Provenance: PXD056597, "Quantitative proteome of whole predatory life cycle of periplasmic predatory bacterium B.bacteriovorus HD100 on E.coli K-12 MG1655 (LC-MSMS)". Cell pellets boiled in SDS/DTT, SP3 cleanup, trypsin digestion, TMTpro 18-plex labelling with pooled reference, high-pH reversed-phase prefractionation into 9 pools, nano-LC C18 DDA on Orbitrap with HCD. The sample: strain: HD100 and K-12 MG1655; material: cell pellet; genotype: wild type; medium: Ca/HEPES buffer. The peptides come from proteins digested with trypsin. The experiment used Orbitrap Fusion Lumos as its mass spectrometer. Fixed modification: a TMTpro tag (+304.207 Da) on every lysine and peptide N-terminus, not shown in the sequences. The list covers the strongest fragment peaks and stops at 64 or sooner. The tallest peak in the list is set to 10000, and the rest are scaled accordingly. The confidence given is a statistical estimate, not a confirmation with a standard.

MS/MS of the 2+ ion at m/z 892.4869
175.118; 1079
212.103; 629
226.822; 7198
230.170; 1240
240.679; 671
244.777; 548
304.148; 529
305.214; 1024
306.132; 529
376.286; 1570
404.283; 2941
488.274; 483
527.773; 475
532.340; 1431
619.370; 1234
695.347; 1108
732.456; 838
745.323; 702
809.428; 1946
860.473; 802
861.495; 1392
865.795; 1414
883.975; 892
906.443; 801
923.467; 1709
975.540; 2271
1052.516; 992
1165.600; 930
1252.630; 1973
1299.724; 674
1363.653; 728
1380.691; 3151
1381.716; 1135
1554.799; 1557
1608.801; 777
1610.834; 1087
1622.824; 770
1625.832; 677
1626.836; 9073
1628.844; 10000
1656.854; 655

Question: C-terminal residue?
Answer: Arginine, i.e. R.

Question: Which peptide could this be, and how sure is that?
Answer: VQSLENPNLFYR
How sure: high
Could also be: nothing close

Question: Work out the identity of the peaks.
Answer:
y1: 175.118
y6: 809.428
y7: 923.467
y8: 1052.516
y9: 1165.600
y10: 1252.630
y11: 1380.691
b1: 404.283
b2: 532.340
b3: 619.370
b4: 732.456
b5: 861.495
b6: 975.540
b9: 1299.724
y5-NH3: 695.347
y7-NH3: 906.443
y11-NH3: 1363.653
a1: 376.286
p-NH3²⁺: 883.975
cleaved tag: 305.214

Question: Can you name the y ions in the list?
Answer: y1, y6, y7, y8, y9, y10 and y11.

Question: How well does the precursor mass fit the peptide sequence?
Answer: That is an error of +0.2 ppm, since the calculated m/z is 892.4867.